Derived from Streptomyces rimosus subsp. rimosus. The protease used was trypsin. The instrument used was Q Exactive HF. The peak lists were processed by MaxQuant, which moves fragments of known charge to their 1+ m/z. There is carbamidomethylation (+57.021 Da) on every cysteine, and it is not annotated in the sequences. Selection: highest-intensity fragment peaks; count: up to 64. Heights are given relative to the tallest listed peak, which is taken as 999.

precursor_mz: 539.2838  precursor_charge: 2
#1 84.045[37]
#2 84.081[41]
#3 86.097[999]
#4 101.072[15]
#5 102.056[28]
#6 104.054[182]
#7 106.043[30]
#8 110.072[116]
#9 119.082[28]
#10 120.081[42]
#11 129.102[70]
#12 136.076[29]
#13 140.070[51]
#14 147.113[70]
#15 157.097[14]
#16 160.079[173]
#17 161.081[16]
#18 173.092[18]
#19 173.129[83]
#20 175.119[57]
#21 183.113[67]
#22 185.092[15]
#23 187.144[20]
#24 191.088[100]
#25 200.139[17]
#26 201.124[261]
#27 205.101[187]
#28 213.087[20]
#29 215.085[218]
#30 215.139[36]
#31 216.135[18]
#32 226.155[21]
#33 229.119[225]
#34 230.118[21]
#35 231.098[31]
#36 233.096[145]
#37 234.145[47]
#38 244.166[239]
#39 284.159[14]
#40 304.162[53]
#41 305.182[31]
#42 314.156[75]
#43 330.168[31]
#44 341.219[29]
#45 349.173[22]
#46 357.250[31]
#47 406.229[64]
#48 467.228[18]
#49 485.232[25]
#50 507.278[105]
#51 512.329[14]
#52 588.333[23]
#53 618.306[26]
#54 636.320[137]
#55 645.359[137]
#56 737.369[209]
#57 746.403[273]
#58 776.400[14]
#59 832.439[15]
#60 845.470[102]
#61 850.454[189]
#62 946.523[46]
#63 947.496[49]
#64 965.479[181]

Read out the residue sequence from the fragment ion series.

Since the precursor at m/z 539.2838 has charge 2+, its neutral mass is 1076.553 Da.

From a start of water plus a proton (19.018), the y ions read from the C-terminal end:
y1 147.113: +128.095 = K
y2 244.166: +97.053 = P
y3 357.250: +113.084 = L/I
y 588.333: +231.083 = maybe A + C(+57.02); order not shown
y 645.359: +57.026 = G
y 746.403: +101.044 = T
y 845.470: +99.067 = V
y 946.523: +101.053 = T
Beyond the last y ion, up to the whole peptide (MH+): 131.04 = M

From these steps alone: MTVTG(231.083 Da)LPK. L stands for leucine or isoleucine, which have the same mass.

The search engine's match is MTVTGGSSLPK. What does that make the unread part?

GSS weighs 231.086, for the gap of 231.083.
Peptide mass: 1076.554 Da (calculated).

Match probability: 99%
Annotation: {"imm K-NH3": 84.081, "imm L/I": 86.097, "imm M": 104.054, "y1-H2O+": 129.102, "y1+": 147.113, "int TV-CO": 173.129, "int TV-H2O": 183.113, "int TV": 201.124, "a2+": 205.101, "b2-H2O+": 215.085, "y2-H2O+": 226.155, "b2+": 233.096, "y2+": 244.166, "b3-H2O+": 314.156, "y3+": 357.250, "y6+": 588.333, "y7+": 645.359, "y8+": 746.403, "y9+": 845.470, "y10+": 946.523}